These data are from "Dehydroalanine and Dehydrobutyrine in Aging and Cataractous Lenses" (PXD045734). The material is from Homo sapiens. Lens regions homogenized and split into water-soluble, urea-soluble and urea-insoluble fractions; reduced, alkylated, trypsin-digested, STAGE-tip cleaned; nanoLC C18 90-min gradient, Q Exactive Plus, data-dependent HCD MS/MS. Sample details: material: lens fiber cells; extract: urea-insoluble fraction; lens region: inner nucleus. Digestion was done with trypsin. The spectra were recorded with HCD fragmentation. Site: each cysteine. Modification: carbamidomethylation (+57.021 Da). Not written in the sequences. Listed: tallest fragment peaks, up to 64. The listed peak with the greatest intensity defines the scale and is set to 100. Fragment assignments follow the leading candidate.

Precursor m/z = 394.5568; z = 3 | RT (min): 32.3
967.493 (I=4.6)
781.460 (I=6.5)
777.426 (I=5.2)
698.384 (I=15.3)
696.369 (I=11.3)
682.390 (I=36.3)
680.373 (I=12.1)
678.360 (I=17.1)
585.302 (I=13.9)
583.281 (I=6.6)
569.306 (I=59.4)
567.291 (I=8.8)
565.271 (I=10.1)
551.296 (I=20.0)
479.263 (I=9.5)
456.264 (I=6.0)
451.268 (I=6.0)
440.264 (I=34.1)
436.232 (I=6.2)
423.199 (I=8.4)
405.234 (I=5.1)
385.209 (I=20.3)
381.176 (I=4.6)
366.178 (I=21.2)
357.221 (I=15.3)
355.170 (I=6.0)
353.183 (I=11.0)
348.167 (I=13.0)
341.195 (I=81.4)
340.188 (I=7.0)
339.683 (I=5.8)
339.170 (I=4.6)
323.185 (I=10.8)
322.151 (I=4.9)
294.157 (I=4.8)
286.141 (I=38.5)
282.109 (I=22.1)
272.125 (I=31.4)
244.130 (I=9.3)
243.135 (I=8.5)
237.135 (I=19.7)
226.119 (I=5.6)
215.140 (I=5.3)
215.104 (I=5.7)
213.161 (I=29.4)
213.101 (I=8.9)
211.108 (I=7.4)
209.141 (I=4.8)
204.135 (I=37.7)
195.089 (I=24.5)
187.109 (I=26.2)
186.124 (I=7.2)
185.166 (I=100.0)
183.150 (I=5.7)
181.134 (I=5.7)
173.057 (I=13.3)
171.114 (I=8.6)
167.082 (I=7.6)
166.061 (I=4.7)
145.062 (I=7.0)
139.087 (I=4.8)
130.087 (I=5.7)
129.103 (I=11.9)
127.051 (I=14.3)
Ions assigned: none made
Candidates: unidentified
Measured neutral mass: 1180.649 Da